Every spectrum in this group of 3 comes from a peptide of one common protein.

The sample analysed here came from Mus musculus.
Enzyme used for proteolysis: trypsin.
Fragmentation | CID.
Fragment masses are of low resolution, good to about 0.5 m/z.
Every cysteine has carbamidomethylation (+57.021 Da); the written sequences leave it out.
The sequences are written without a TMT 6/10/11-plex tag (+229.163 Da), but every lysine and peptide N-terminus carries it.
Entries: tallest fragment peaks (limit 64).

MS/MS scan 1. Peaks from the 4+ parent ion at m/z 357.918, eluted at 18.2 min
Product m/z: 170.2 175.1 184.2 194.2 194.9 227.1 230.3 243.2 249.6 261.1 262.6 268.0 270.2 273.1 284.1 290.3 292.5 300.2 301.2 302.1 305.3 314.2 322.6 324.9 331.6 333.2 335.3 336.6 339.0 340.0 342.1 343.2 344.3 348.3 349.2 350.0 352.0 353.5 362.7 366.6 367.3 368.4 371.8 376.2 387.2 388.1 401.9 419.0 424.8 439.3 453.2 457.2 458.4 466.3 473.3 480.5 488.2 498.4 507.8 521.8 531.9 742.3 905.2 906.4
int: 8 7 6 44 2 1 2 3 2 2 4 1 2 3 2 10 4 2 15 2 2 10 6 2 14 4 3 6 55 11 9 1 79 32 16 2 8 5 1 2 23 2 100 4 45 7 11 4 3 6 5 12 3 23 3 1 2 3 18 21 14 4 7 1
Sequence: HMEDYHPDR
Posterior probability: 99%
Assigned peaks:
  175.1 y1
  184.2 b1²⁺
  194.2 y3²⁺
  249.6 b2²⁺
  273.1 y2-NH3
  290.3 y2
  314.2 b3²⁺
  344.3 y5²⁺
  348.3 b6³⁺
  367.3 b1
  368.4 b1 iso1
  371.8 b4²⁺
  387.2 y3
  388.1 y3 iso1
  401.9 y6²⁺
  453.2 b5²⁺
  457.2 y7-H2O²⁺
  466.3 y7²⁺
  498.4 b2
  521.8 b6²⁺
  531.9 y8²⁺
  742.3 b4

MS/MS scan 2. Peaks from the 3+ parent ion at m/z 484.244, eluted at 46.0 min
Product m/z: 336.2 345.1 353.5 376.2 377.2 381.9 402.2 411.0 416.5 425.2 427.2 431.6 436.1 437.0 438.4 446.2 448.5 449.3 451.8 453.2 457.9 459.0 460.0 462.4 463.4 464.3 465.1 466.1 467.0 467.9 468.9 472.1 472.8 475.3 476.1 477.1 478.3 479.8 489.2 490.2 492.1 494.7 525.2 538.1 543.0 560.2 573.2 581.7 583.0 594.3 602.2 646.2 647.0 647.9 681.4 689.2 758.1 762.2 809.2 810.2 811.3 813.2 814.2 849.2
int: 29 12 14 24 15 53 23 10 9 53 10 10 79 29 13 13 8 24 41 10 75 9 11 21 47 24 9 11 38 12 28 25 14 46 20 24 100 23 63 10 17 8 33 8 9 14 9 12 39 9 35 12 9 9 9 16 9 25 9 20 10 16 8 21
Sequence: NESECLSNIR
Posterior probability: 99%
Assigned peaks:
  381.9 y6²⁺
  402.2 y3
  425.2 b5²⁺
  446.2 y7²⁺
  478.3 prec-H2O³⁺
  489.2 y4
  490.2 y4 iso1
  525.2 b7²⁺
  560.2 b3
  602.2 y5
  689.2 b4
  762.2 y6
  849.2 b5

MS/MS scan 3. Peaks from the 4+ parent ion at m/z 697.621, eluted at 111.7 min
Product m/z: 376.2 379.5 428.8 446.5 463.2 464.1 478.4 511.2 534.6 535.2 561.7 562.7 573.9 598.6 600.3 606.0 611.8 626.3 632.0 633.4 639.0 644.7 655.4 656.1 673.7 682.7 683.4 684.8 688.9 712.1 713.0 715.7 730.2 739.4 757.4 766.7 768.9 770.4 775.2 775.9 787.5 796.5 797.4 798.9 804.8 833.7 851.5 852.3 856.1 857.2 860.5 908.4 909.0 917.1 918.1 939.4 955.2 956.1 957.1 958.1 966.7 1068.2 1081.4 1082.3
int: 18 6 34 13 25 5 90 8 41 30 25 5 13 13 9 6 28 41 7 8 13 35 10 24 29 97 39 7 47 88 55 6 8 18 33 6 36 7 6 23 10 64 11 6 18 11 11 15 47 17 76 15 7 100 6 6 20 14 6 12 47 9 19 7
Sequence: SYYNVVLQNILETEHEYSK
Posterior probability: 99%
Assigned peaks:
  376.2 y1
  463.2 y2
  464.1 y2 iso1
  511.2 y6²⁺
  561.7 y7²⁺
  573.9 y12³⁺
  611.8 y13³⁺
  626.3 y3
  644.7 y14³⁺
  656.1 b9²⁺
  673.7 y9-H2O²⁺
  682.7 y9²⁺
  712.1 b10²⁺
  715.7 y16³⁺
  739.4 y10²⁺
  757.4 b4
  768.9 b11²⁺
  787.5 y11-H2O²⁺
  796.5 y11²⁺
  833.7 b12²⁺
  851.5 y12-H2O²⁺
  860.5 y12²⁺
  917.1 y13²⁺
  939.4 b14-H2O²⁺
  966.7 y14²⁺
  1081.4 b16²⁺

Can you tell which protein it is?
Rho guanine nucleotide exchange factor 7 (Arhgef7, Q9ES28).

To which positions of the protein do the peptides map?
NESECLSNIR (62-71), SYYNVVLQNILETEHEYSK (249-267), HMEDYHPDR (402-410).

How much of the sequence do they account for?
4%, that is 38 of 862 residues.